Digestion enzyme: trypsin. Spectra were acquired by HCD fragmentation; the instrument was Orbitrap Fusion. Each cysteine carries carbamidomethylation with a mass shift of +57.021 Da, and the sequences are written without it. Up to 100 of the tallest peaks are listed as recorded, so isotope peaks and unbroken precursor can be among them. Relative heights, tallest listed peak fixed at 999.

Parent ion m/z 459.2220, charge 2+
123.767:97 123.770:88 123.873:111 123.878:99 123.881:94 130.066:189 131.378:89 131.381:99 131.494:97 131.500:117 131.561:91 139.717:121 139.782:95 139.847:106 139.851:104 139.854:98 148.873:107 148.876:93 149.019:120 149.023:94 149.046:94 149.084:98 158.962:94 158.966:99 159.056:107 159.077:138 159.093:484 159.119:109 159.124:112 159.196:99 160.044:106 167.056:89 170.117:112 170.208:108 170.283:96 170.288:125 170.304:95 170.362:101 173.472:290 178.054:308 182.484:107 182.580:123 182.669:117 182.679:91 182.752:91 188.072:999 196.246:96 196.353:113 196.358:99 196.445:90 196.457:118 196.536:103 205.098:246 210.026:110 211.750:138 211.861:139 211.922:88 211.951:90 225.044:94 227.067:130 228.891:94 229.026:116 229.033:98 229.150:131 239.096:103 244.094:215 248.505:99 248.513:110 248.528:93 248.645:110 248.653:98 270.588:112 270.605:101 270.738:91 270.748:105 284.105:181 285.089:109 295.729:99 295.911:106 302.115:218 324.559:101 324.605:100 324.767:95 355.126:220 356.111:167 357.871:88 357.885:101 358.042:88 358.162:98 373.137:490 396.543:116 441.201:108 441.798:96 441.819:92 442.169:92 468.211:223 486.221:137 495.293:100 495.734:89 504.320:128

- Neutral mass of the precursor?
  M = (m/z − 1.00728) × 2 = 916.429 Da.

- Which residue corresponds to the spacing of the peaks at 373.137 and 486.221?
  The difference is 113.084, which corresponds to leucine or isoleucine (L/I), residue mass 113.084.

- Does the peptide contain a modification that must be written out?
  No, there is none to report.

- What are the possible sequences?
  QDEILNW [good]

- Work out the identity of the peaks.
  159.09: imm. W
205.10: y1
227.07: b2-NH3
244.09: b2
302.12: y2-NH3
355.13: b3-H2O
356.11: b3-NH3
373.14: b3
468.21: b4-H2O
486.22: b4

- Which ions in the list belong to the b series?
  b2, b3 and b4.

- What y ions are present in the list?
  y1.

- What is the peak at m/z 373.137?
  m/z 373.137 is b3: the first 3 residues (QDE), charge 1+.